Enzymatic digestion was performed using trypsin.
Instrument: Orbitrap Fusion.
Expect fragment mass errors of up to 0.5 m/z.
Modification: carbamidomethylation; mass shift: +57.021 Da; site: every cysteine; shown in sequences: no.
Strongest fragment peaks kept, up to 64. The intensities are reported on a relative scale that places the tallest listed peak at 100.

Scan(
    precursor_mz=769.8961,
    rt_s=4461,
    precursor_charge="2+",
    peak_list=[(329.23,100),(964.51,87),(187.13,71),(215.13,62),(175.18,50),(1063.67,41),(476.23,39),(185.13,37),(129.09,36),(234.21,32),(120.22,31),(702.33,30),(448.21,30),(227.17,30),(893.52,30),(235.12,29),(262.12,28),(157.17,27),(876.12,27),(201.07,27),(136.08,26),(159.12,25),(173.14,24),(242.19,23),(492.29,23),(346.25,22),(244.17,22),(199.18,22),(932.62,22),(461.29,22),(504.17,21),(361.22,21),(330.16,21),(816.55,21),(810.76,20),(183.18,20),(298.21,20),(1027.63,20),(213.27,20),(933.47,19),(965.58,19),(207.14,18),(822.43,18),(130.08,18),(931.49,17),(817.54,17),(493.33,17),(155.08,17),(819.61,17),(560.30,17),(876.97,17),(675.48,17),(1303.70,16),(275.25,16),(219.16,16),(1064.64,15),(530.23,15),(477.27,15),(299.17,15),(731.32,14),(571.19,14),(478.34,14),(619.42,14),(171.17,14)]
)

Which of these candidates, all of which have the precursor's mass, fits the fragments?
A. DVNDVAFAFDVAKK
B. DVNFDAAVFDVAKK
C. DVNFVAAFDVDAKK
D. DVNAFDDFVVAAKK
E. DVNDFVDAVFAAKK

Choice C, DVNFVAAFDVDAKK. How many b and y ions does each candidate match? 5 for A, 7 for B, 12 for C, 4 for D and 5 for E.

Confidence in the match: 0.99
Peak assignments: y(2) 275.25, y(3) 346.25, y(4) 461.29, y(5) 560.30, y(6) 675.48, y(7) 822.43, y(8) 893.52, y(9) 964.51, y(10) 1063.67, b(2) 215.13, b(3) 329.23, b(4) 476.23, y(1)-H2O 129.09, a(2) 187.13, a(4) 448.21, immonium F 120.22, b(4) isotope 477.27, y(9) isotope 965.58, y(10) isotope 1064.64